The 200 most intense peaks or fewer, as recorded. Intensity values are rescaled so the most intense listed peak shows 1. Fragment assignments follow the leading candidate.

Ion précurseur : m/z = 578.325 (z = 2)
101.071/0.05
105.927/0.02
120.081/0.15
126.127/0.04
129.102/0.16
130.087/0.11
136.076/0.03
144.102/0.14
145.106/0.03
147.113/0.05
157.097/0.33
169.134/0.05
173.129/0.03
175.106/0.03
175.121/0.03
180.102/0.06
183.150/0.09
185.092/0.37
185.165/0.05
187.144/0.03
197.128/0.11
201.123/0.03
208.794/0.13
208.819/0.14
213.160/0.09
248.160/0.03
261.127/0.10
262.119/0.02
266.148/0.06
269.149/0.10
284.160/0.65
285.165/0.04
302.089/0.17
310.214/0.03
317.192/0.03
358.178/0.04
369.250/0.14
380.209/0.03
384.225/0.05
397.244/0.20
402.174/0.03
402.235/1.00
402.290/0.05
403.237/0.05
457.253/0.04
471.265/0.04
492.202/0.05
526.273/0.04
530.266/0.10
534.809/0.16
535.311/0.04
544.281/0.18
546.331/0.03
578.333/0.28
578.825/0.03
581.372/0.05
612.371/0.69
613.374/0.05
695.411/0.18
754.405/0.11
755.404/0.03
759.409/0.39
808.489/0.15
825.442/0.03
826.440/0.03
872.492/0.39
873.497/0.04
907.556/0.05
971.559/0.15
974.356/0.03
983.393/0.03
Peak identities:
- 147.11: y1
- 248.16: y2
- 402.24: y4
- 612.37: y6
- 759.41: y7
- 380.21: y7++
- 872.49: y8
- 971.56: y9
- 534.81: y10++
- 185.09: b2
- 284.16: b3
- 397.24: b4
- 544.28: b5
- 129.10: y1-H2O
- 130.09: y1-NH3
- 384.23: y4-H2O
- 695.41: y7-CH4SO
- 808.49: y8-CH4SO
- 907.56: y9-CH4SO
- 266.15: b3-H2O
- 526.27: b5-H2O
- 157.10: a2
- 369.25: a4
- 169.13: internal-PV-CO
- 185.17: internal-VI-CO
- 197.13: internal-PV
- 213.16: internal-VI
- 261.13: internal-IM(ox)
- 310.21: internal-PVI
- 358.18: internal-IM(ox)P
- 471.27: internal-IM(ox)PI
- 285.17: b3 isotope
- 403.24: y4 isotope
- 535.31: y10++ isotope
- 613.37: y6 isotope
- 873.50: y8 isotope
Peptide call: SPVIM(ox)PIPGTK
Estimated confidence: near certain, 99%
PTMs: oxidation on M5 | Formula: C52H90N12O15S | Calculated monoisotopic mass: 1154.6369 Da | Explained intensity: 73% | Bond coverage: 8 of 10 | Measured neutral mass: 1154.635 Da

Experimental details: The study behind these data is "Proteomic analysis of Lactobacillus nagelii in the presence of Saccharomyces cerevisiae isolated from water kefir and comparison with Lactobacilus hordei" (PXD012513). The protein sample was treated with trypsin for digestion. The spectra come from Q Exactive HF, and fragmentation was by HCD.